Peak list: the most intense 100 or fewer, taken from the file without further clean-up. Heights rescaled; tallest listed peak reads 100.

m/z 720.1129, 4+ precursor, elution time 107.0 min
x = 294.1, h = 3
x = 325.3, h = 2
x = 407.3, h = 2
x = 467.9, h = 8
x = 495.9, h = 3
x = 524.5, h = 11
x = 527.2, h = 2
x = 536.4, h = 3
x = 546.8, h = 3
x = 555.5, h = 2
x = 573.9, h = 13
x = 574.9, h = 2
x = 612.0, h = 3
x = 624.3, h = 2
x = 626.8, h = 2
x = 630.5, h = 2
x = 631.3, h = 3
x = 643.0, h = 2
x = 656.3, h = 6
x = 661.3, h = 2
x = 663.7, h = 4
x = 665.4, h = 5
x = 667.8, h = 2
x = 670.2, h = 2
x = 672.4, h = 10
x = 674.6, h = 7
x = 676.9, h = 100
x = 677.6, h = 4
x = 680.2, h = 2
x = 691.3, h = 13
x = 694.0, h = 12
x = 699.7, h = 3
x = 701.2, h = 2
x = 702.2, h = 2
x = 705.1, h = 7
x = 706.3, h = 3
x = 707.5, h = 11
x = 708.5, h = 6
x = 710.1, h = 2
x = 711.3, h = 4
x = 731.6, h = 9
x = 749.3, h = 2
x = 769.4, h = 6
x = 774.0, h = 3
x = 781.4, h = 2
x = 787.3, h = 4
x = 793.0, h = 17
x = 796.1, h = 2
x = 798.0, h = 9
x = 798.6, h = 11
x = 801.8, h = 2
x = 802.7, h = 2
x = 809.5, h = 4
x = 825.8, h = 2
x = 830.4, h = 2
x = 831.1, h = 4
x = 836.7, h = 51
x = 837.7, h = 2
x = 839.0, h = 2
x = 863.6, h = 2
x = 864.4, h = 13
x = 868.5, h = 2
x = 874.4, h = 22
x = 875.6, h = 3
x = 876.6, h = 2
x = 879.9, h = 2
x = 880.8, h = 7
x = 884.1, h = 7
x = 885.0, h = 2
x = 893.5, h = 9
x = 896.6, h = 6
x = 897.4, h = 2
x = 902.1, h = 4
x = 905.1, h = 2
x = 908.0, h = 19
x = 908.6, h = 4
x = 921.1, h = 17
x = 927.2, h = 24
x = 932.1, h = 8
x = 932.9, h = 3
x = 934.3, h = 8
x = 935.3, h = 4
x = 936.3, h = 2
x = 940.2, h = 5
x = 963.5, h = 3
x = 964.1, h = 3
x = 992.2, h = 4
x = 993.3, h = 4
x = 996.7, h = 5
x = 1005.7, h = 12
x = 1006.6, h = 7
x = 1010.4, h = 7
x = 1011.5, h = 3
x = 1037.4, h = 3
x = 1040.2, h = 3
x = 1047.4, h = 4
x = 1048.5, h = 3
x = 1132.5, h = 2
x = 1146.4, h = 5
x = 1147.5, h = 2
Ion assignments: y5 = 527.2 | y6 = 656.3 | y7 = 787.3 | y8 = 934.3 | y8(2+) = 467.9 | y9 = 1005.7 | y19(3+) = 694.0 | y20(3+) = 731.6 | y24(3+) = 874.4 | y25(3+) = 908.0 | y26(3+) = 927.2 | b16(2+) or y23(3+) = 836.7 | y8 iso1 = 935.3 | y9 iso1 = 1006.6
First choice: VGTLDSLLSLSDDLNKSNAFMEGVSHK
Estimated probability: 99%
Alternatives: none
Modifications: none; Formula: C123H201N33O44S; Intensity explained: 28%; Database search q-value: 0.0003; Protein's organism: Pisum sativum; Stretches of unproven order: L4-L7, S9-N18, G23-K27

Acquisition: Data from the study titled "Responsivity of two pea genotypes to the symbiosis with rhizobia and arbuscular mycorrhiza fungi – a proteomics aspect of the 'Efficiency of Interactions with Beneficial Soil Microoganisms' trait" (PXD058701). Organism: Lathyrus oleraceus. The sample: strain: k-3358 (low responsive); material: root; treatment: non-inoculated control; time: 4 weeks growth; medium: non-sterile soil. Proteolysis: trypsin. Data were collected with CID fragmentation on LTQ Orbitrap. The fragment scans are low resolution (about ±0.5 m/z).